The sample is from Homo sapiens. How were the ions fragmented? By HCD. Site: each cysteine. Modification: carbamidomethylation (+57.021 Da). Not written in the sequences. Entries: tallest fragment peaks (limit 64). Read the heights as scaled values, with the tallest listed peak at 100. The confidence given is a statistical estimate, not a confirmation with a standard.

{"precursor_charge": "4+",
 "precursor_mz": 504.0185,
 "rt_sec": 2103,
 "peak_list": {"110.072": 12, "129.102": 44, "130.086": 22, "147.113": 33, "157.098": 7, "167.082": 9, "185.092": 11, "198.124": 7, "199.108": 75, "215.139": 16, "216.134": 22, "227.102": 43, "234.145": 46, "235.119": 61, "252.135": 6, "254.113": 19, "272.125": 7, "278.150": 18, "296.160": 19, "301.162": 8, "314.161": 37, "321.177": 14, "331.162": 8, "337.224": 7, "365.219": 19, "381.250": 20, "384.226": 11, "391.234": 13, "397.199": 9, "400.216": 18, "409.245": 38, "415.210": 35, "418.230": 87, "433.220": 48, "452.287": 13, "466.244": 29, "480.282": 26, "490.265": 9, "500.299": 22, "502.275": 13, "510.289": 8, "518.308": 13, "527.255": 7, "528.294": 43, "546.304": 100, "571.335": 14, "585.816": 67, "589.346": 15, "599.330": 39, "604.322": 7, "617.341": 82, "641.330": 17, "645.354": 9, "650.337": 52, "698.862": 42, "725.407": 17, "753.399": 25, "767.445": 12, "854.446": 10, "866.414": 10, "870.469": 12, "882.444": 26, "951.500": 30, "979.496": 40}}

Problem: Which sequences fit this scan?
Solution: HPPTIAPEGSRPQGGLPSSK (secure)

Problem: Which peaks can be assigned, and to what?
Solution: b5 546.304, y4 418.230, b6 617.341, internal PT 199.108, y12^2+ 585.816, b2 235.119, y13^2+ 650.337, b4 433.220, y2 234.145, y1-18 129.102, b5-18 528.294, internal PE 227.102, y14^2+ 698.862, b6-18 599.330, internal PPTI 409.245, b3-18 314.161, b4-18 415.210, y1 147.113, y14^3+ 466.244, internal PPTIA 480.282, b9-18 882.444, y1-17 130.086, y2-18 216.134, internal PPT 296.160, internal PSS-18 254.113, y4-18 400.216, internal PPT-18 278.150, y13-18^2+ 641.330, internal TI 215.139, a6 589.346, y3 321.177, a5 518.308, y9 870.469, Imm-H 110.072, internal PS 185.092, y7 645.354, internal PS-18 167.082, internal GSR 301.162, internal PSS 272.125, internal PS-28 157.098, internal PEGSR 527.255

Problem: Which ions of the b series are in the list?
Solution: b2, b4, b5 and b6.

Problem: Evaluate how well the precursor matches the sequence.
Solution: Calc. m/z 504.0183, error +0.5 ppm.

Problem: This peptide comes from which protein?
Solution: Probable helicase senataxin (SETX, Q7Z333), residues 2475 to 2494.